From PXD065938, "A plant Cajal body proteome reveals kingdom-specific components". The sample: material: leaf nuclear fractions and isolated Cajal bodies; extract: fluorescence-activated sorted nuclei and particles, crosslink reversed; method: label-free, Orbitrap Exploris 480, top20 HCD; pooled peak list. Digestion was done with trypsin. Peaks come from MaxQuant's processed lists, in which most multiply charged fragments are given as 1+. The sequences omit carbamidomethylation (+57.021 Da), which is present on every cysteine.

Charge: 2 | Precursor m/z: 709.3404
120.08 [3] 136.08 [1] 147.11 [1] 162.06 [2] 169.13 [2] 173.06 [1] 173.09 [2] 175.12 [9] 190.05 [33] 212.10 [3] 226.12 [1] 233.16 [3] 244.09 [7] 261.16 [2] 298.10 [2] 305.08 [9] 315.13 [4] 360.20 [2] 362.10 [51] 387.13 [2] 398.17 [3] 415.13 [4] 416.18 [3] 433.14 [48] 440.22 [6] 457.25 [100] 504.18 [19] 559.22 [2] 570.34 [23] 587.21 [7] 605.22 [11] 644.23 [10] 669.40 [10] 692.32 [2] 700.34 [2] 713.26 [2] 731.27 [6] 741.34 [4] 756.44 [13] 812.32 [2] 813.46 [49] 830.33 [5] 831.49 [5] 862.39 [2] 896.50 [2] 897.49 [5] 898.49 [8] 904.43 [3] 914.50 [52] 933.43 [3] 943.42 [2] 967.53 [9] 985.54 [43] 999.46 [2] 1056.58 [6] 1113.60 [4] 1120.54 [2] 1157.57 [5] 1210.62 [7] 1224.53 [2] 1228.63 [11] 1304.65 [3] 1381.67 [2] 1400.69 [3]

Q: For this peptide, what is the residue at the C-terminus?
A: Residue: arginine (R).

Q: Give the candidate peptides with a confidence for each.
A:
  (+42.01)-M(+15.99)DGAATGSVIPANR, probability 0.99

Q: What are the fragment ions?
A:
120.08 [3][n/a] 136.08 [1][n/a] 147.11 [1][n/a] 162.06 [2][a1] 169.13 [2][n/a] 173.06 [1][internal-DG] 173.09 [2][internal-AT] 175.12 [9][y1] 190.05 [33][b1] 212.10 [3][n/a] 226.12 [1][n/a] 233.16 [3][n/a] 244.09 [7][internal-DGA] 261.16 [2][n/a] 298.10 [2][b3-CH4SO] 305.08 [9][b2] 315.13 [4][internal-DGAA] 360.20 [2][y3] 362.10 [51][b3] 387.13 [2][n/a] 398.17 [3][n/a] 415.13 [4][b4-H2O] 416.18 [3][n/a] 433.14 [48][b4] 440.22 [6][y4-NH3] 457.25 [100][y4] 504.18 [19][b5] 559.22 [2][n/a] 570.34 [23][y5] 587.21 [7][b6-H2O] 605.22 [11][b6] 644.23 [10][b7-H2O] 669.40 [10][y6] 692.32 [2][n/a] 700.34 [2][p-H2O++] 713.26 [2][n/a] 731.27 [6][b8-H2O] 741.34 [4][n/a] 756.44 [13][y7] 812.32 [2][n/a] 813.46 [49][y8] 830.33 [5][b9-H2O] 831.49 [5][n/a] 862.39 [2][n/a] 896.50 [2][y9-H2O] 897.49 [5][n/a] 898.49 [8][n/a] 904.43 [3][n/a] 914.50 [52][y9] 933.43 [3][n/a] 943.42 [2][b10-H2O] 967.53 [9][y10-H2O] 985.54 [43][y10] 999.46 [2][n/a] 1056.58 [6][y11] 1113.60 [4][y12] 1120.54 [2][n/a] 1157.57 [5][n/a] 1210.62 [7][y13-H2O] 1224.53 [2][n/a] 1228.63 [11][y13] 1304.65 [3][n/a] 1381.67 [2][n/a] 1400.69 [3][n/a]

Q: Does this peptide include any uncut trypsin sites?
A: None present.

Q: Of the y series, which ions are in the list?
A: y1, y3, y4, y5, y6, y7, y8, y9, y10, y11, y12 and y13.

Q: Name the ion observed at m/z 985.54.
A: m/z 985.54 represents y10, namely the last 10 residues (ATGSVIPANR), charge 1+.

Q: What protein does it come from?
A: RNA helicase (LOC104214871, A0A1U7VDB3, Nicotiana sylvestris), residues 1 to 14.